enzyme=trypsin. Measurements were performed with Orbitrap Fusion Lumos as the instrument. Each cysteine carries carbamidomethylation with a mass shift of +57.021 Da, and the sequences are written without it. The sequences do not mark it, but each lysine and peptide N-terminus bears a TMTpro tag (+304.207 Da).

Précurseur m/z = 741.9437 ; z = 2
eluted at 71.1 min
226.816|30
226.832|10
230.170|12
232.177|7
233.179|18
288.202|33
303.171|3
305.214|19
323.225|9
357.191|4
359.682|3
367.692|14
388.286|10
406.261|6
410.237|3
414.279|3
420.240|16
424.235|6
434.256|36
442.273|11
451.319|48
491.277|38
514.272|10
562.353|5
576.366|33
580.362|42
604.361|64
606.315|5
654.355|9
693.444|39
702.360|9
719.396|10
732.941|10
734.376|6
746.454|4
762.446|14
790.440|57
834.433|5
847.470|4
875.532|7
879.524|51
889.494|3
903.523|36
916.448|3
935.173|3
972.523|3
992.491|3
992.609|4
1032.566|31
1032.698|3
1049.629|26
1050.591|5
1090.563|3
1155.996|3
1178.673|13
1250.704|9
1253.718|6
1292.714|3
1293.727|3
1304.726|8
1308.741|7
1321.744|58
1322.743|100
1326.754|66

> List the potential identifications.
{"EGIWIEK": "almost certain"}

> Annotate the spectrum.
whole tag 305.214, internal GIW 357.191, a1 406.261, b1 434.256, y1 451.319, b2 491.277, y2-H2O 562.353, a3 576.366, y2 580.362, b3 604.361, y3 693.444, parent-H2O++ 732.941, a4 762.446, b4 790.440, a5 875.532, y4 879.524, b5 903.523, y5 992.609, b6 1032.566, y6 1049.629

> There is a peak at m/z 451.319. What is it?
Peak m/z 451.319 -> y1: the last residue (K), charge 1+.

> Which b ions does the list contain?
b1, b2, b3, b4, b5 and b6.